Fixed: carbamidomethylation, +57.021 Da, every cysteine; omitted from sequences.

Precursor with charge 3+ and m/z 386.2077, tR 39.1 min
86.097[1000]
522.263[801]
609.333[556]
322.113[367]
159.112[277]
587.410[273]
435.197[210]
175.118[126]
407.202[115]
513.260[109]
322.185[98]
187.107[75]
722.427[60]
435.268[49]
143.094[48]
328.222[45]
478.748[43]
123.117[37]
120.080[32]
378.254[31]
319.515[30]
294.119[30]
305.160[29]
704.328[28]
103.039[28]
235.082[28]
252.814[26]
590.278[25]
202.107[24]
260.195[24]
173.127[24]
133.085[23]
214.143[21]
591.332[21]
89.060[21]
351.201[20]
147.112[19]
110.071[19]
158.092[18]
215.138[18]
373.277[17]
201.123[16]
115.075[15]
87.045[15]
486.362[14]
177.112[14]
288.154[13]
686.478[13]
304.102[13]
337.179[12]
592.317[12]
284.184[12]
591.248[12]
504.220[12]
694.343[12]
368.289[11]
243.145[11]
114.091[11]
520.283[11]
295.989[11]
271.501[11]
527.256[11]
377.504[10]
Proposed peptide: LSN(-17.03)HISSLFR [likely, 75%]
Precursor neutral mass: 1155.601 Da
Assigned peaks: 86.097 is immonium L/I; 110.071 is immonium H; 120.080 is immonium F; 158.092 is y1-NH3; 173.127 is a2; 175.118 is y1; 201.123 is b2; 235.082 is int N(-17.03)H; 288.154 is int ISS; 304.102 is int SN(-17.03)H-H2O; 305.160 is y2-NH3; 322.113 is int SN(-17.03)H; 322.185 is y2; 407.202 is a4; 435.197 is b4; 435.268 is y3; 478.748 is y8(2+); 513.260 is y9-H2O(2+); 522.263 is y9(2+); 609.333 is y5; 704.328 is b7-H2O

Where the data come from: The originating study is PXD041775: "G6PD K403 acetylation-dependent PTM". Derived from Homo sapiens. Recorded for this sample: strain: HEK293T; material: immunoprecipitated Flag-tagged G6PD (gel band); extract: anti-Flag immunoprecipitation, in-gel tryptic digest. For digestion, trypsin was used. For these measurements the instrument was Q Exactive and fragmentation was done by HCD.